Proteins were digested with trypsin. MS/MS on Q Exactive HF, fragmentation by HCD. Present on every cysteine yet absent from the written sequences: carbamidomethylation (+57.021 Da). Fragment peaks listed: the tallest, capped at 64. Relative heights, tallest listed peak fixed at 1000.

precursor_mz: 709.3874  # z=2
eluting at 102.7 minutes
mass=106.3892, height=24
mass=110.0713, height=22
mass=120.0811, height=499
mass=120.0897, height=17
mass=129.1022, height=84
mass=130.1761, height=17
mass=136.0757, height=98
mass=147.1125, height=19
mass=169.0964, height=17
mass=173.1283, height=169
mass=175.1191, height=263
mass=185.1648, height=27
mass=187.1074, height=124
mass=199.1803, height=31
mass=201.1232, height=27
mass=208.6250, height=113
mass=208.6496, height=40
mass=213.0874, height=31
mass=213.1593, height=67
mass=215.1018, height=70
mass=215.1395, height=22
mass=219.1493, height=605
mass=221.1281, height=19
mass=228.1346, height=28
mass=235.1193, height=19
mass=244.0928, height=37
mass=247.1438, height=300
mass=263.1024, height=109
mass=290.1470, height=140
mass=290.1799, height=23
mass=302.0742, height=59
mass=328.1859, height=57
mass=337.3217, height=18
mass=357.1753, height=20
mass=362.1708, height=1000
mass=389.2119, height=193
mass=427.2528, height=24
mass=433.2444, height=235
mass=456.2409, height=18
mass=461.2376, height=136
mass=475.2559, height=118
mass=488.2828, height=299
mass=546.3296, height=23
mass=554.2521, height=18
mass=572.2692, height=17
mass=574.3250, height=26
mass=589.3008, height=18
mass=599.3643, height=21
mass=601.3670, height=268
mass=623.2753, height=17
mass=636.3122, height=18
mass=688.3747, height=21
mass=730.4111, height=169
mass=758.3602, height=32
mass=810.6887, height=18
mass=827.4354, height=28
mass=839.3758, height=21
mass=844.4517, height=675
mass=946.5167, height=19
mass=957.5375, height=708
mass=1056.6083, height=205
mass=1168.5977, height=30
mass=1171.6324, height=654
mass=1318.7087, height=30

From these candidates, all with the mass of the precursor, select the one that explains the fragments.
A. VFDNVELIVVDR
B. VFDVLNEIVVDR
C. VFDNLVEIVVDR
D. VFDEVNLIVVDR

Choose B, VFDVLNEIVVDR.

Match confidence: confident
Assignments: 362.17 b3; 957.54 y8; 844.45 y7; 1171.63 y10; 219.15 a2; 120.08 imm F; 247.14 b2; 488.28 y4; 601.37 y5; 175.12 y1; 433.24 a4; 1056.61 y9; 389.21 y3; 730.41 y6; 290.15 y2; 461.24 b4; 187.11 DV-CO internal; 475.26 FDVL internal; 263.10 FD internal; 215.10 DV internal; 213.16 VL internal; 328.19 DVL internal; 244.09 NE internal; 1318.71 y11; 228.13 LN internal; 827.44 y7-NH3; 185.16 VL-CO internal; 574.33 b5; 427.25 IVVD internal; 546.33 a5; 688.37 b6; 357.18 LNE internal